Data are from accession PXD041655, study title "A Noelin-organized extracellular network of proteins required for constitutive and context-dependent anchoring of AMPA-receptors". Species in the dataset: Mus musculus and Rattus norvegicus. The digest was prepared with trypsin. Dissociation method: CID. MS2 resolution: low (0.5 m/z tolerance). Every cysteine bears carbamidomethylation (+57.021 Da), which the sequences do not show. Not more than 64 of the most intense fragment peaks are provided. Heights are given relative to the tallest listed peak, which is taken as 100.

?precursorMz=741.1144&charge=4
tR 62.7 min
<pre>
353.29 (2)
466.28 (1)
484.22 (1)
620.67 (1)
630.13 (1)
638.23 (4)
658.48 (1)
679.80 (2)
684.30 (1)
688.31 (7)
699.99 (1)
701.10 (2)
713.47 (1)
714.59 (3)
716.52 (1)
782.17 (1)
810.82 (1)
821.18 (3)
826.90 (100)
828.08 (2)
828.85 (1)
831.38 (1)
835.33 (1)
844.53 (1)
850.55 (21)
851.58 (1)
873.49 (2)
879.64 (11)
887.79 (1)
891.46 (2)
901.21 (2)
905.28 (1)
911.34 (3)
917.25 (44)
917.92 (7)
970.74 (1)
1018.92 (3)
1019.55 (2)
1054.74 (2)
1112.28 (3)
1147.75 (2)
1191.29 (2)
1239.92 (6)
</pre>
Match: VIISAPSADAPMFVMGVNHEKYDNS[+27.9949]LK
Reliability: moderate
Not ruled out: VIISAPSADAPMFVMGVNHEK[+27.9949]YDNSLK [very low]
Localization is not certain.
Precursor neutral mass: 2960.428 Da
Peak annotations (best match): 638.23 is y10++; 679.80 is y17+++; 826.90 is y22+++; 850.55 is y23+++; 879.64 is y24+++; 917.25 is y25+++; 1018.92 is y17++; 1054.74 is y18++; 1112.28 is y19++; 1147.75 is y20++; 1191.29 is y21++; 1239.92 is y22++